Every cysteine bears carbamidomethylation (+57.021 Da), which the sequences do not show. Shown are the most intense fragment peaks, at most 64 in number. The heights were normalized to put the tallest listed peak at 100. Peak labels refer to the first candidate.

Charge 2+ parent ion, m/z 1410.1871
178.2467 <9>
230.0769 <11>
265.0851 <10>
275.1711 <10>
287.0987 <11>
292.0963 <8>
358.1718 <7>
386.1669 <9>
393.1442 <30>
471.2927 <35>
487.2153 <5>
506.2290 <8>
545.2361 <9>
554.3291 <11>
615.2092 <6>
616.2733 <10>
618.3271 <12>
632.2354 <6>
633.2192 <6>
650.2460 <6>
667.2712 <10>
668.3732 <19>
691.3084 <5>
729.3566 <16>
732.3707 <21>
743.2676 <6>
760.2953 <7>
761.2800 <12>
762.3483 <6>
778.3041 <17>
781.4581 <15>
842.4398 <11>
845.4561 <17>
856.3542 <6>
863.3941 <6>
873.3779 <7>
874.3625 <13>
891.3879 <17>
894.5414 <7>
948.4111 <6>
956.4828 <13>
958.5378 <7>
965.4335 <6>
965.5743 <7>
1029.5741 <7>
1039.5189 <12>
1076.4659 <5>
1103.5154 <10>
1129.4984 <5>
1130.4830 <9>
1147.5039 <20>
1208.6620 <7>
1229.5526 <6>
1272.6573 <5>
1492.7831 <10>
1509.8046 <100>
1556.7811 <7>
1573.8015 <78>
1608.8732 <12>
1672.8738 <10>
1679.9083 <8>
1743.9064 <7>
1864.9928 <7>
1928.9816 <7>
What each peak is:
y3 275.17
y5 471.29
y6 618.33
y7 732.37
y8 845.46
y9 958.54
y10 1029.57
y12 1272.66
y15 1573.80
y16 1672.87
y17 1743.91
y19 1928.98
b2 230.08
b3 287.10
b4 386.17
b5 487.22
b6 650.25
b7 778.30
b8 891.39
b9 948.41
b10 1076.47
b11 1147.50
y6-CH4SO 554.33
y7-CH4SO 668.37
y8-CH4SO 781.46
y9-CH4SO 894.54
y10-CH4SO 965.57
y12-CH4SO 1208.66
y15-CH4SO 1509.80
y15-NH3 1556.78
y16-CH4SO 1608.87
y17-CH4SO 1679.91
y19-CH4SO 1864.99
y19-NH3++ 956.48
b6-H2O 632.24
b6-NH3 633.22
b7-H2O 760.30
b7-NH3 761.28
b8-H2O 873.38
b8-NH3 874.36
b11-H2O 1129.50
b11-NH3 1130.48
b12-NH3 1229.55
a4 358.17
a8 863.39
TM(diox) internal 265.09
M(diox)Q internal 292.10
TM(diox)Q internal 393.14
TM(diox)QI internal 506.23
PGFNE internal 545.24
PGFNEA internal 616.27
Peptide: NDGVTM(diox)QIGQAVPGFNEALLNM(ox)PVGAK (90%)
Modifications: dioxidation on M6 and oxidation on M22; Theoretical neutral mass: 2818.3630 Da; Precursor mass error: -1.2 ppm; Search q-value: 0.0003; Precursor neutral mass: 2818.360 Da; Order not shown by the fragments: N1-D2, P13-F15, N16-E17, P23-V24, G25-K27

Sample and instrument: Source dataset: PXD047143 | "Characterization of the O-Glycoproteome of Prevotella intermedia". The sample under study is from Prevotella intermedia ATCC 25611 = DSM 20706. Conditions of this sample: strain: ATCC 25611. Protein cleavage by trypsin. Spectra were acquired on Orbitrap Fusion Lumos.